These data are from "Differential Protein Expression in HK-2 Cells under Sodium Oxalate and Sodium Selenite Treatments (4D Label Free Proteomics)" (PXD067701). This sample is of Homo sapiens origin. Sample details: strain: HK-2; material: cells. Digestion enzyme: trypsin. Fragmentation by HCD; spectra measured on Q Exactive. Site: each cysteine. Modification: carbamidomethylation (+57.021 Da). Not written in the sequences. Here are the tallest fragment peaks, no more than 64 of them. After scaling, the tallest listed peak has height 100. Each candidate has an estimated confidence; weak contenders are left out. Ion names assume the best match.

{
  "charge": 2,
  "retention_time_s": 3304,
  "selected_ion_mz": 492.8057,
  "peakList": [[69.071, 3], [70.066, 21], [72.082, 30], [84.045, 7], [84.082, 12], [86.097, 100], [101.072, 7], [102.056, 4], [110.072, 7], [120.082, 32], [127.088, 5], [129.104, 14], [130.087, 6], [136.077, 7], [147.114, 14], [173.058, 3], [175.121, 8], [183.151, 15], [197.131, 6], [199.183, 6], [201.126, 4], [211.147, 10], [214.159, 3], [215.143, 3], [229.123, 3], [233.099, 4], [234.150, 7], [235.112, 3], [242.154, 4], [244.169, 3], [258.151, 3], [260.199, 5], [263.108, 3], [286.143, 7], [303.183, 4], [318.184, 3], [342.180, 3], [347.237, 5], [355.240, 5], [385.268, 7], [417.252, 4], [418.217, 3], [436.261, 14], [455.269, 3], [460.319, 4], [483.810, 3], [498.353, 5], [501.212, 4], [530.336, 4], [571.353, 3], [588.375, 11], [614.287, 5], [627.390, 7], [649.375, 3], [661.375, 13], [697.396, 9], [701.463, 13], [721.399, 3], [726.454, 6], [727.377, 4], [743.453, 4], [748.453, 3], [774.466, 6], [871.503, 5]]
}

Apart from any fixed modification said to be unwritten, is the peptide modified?
No.

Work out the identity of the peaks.
y1 +K (147.114), y3 +GN (318.184), y4 +V (417.252), y5 +L (530.336), y6 +M (661.375), y7 +I (774.466), y8 +P (871.503), y8^2 (436.261), b2 +IP (211.147), b4 +IM (455.269), y1-H2O (129.104), y1-NH3 (130.087), a2 (183.151), immonium P (70.066), immonium V (72.082), immonium K-NH3 (84.082), immonium L/I (86.097)

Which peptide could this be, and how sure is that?
IPIMLVGNK
Confidence: 99%
Close rivals: none

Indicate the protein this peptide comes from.
GTP-binding protein Di-Ras2 (DIRAS2, Q96HU8), residues 114 to 122 (other genes whose proteins hold it: 1).

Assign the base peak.
The ion at m/z 86.097 is immonium L/I, corresponding to the immonium ion of leucine or isoleucine.

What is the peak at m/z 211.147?
The peak at m/z 211.147 is b2: the first 2 residues (IP), charge 1+.

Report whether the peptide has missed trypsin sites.
There are none.